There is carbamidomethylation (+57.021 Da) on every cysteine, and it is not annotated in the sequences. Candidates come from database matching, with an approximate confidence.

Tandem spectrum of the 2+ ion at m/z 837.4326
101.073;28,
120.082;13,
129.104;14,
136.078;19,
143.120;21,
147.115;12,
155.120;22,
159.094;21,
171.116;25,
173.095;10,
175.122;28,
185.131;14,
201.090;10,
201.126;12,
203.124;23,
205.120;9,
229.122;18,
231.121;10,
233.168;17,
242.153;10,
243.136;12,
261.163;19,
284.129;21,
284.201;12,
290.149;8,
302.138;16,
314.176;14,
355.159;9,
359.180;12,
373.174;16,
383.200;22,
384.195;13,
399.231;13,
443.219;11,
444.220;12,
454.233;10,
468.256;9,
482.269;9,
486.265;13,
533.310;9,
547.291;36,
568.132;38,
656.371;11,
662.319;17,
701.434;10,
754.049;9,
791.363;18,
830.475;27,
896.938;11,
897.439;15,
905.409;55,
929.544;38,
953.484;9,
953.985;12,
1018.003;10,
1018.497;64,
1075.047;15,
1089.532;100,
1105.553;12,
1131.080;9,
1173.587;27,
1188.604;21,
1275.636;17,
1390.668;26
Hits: {"GLIDSVALNEDGSIDR": "secure"}
Mods: none
Calculated mass: 1672.8268 Da
Precursor mass error: +14.2 ppm
Neutral mass: 1672.851 Da
Stretches of unproven order: G1-L2, G12-I14
Peak annotations:
m/z 175.122: y(1) +R
m/z 290.149: y(2) +D
m/z 547.291: y(5) +GSI
m/z 662.319: y(6) +D
m/z 791.363: y(7) +E
m/z 905.409: y(8) +N
m/z 1018.497: y(9) +L
m/z 1089.532: y(10) +A
m/z 1188.604: y(11) +V
m/z 1275.636: y(12) +S
m/z 1390.668: y(13) +D
m/z 171.116: b(2) +GL
m/z 284.201: b(3) +I
m/z 399.231: b(4) +D
m/z 486.265: b(5) +S
m/z 656.371: b(7) +VA
m/z 468.256: b(5)-18
m/z 143.120: a(2)
m/z 185.131: int(AL)
m/z 201.126: int(SI)
m/z 229.122: int(ID)
m/z 284.129: int(DSV-18)
m/z 302.138: int(DSV)
m/z 373.174: int(DSVA)

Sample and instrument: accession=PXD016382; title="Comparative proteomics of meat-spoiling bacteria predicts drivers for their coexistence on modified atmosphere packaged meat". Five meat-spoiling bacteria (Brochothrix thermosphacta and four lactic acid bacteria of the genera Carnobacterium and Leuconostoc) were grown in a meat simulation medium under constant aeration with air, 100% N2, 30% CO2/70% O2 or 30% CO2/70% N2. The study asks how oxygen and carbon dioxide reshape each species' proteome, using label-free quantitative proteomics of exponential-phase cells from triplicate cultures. The sample: material: bacterial cells; medium: meat simulation medium; time: exponential growth phase. The enzyme used for digestion was trypsin. The measurements used Q Exactive HF-X as the mass spectrometer and HCD for fragmentation.